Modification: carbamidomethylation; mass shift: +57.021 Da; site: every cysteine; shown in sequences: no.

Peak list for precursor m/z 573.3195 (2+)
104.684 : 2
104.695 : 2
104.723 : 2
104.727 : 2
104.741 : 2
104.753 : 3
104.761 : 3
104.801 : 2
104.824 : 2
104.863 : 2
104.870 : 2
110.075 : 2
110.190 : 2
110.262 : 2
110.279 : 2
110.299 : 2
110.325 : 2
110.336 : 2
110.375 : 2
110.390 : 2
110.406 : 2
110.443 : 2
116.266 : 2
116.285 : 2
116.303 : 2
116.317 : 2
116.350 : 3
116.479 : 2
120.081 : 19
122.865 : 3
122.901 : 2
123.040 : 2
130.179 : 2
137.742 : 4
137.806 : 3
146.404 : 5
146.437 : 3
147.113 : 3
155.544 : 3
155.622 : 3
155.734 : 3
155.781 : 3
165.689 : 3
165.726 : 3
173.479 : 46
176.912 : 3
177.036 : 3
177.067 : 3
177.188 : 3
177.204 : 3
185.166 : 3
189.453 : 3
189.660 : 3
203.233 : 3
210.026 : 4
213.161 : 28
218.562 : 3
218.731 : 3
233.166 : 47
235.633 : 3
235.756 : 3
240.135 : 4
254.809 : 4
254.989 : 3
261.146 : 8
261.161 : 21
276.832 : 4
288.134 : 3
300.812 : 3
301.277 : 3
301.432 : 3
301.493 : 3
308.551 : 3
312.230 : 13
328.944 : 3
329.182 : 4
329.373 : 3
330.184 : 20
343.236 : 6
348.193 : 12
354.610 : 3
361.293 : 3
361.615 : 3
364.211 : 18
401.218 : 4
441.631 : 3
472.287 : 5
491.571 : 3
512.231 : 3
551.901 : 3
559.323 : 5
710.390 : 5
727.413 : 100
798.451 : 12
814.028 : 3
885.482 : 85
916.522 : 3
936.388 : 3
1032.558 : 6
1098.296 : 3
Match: IFSAPASPVTR [99%]
Chemical formula: C52H84N14O15
Calculated mass: 1144.6241 Da
Precursor error: +0.3 ppm
Explained intensity: 53%
Bonds covered: 6 of 10
Taxon: Nitratidesulfovibrio vulgaris
Neutral mass: 1144.624 Da
Peak identities: 120.081 is imm. F, 233.166 is a2, 240.135 is internal APA, 261.161 is b2, 330.184 is b3-18, 348.193 is b3, 364.211 is y7^2, 401.218 is b4-18, 472.287 is y4, 559.323 is y5, 710.390 is y7-17, 727.413 is y7, 798.451 is y8, 885.482 is y9, 1032.558 is y10

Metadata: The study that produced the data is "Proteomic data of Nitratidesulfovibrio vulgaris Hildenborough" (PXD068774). Sample organism: Nitratidesulfovibrio vulgaris str. Hildenborough. Conditions of this sample: strain: Hildenborough DSM 644; material: whole cell pellet; treatment: no sulfamethoxazole; dose: 0 µM; medium: hydrogen, acetate, sulfate; time: day 31, late stationary phase; extract: tryptic digest of crude extract. Cleavage enzyme: trypsin. Fragmentation by HCD; spectra measured on Orbitrap Fusion.